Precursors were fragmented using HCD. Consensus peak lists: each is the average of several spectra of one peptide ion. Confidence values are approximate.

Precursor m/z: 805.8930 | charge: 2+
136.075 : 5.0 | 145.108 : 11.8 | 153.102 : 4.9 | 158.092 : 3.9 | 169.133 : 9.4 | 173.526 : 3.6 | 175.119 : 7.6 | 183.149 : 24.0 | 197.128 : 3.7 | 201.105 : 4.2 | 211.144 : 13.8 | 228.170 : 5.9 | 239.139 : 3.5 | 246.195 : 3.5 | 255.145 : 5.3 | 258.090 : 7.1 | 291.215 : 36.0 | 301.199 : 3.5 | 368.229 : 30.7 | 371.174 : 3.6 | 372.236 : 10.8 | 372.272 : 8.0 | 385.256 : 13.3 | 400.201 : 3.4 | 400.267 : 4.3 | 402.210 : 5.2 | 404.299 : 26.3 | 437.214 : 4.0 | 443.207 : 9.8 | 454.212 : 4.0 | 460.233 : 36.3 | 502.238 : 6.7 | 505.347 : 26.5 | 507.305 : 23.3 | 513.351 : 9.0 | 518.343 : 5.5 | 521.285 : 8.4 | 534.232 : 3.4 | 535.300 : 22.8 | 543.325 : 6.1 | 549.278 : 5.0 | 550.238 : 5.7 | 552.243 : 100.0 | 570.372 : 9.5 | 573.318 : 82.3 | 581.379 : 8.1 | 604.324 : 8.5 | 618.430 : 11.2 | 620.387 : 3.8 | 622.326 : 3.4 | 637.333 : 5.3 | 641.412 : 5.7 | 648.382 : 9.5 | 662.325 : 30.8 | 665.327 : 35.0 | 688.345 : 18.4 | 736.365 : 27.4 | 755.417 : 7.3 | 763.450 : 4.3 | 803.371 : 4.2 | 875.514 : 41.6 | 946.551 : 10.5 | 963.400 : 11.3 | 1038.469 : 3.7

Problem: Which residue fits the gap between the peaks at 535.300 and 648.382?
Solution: The residue mass of leucine or isoleucine (L/I) is 113.084, which matches the gap of 113.082.

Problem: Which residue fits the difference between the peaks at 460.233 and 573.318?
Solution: Observed 113.085, residue mass 113.084, matched to leucine or isoleucine (L/I).

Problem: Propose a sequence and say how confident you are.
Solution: (+144.10)-INYLC(+57.02)DDIPMGR - 0.99

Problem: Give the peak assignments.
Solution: 136.075 = Y immonium, 145.108 = whole tag, 158.092 = y1-17, 175.119 = y1, 372.236 = b2, 443.207 = y4-17, 460.233 = y4, 507.305 = a3, 535.300 = b3, 573.318 = y5, 620.387 = a4, 648.382 = b4, 688.345 = y6, 803.371 = y7, 963.400 = y8, 1038.469 = b7

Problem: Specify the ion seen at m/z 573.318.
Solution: The peak at m/z 573.318 is the ion y5, which here means the last 5 residues (IPMGR), charge 1+.

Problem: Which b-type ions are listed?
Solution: b2, b3, b4 and b7.